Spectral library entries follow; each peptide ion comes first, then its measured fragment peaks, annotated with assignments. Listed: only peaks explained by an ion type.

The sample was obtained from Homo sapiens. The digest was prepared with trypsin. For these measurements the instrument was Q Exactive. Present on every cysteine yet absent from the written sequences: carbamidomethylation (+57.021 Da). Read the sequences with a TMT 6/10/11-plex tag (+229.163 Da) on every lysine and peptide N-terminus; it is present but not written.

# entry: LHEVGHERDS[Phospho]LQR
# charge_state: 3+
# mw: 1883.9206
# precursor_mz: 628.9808
Peak m/z	norm. int.	Ion
110.071	100	imm H
112.087	19	imm R-NH3
158.092	16	y1-NH3
175.119	71	y1
230.170	68	cleaved tag
267.108	21	internal-HE
305.181	13	b3 2+
315.259	23	a1
343.254	34	b1
416.261	11	y3
452.318	10	a2
480.313	35	b2
485.283	27	y4-H3PO4
581.360	11	a3
589.805	13	y10-H3PO4 2+
596.321	26	precursor-H3PO4 3+
600.309	15	y5-H3PO4
609.355	45	b3
651.840	9	b9 2+
686.350	10	b10-H3PO4 2+
708.423	17	b4
722.854	9	y12-H3PO4 2+
765.445	23	b5
//
Estimated probability: 99%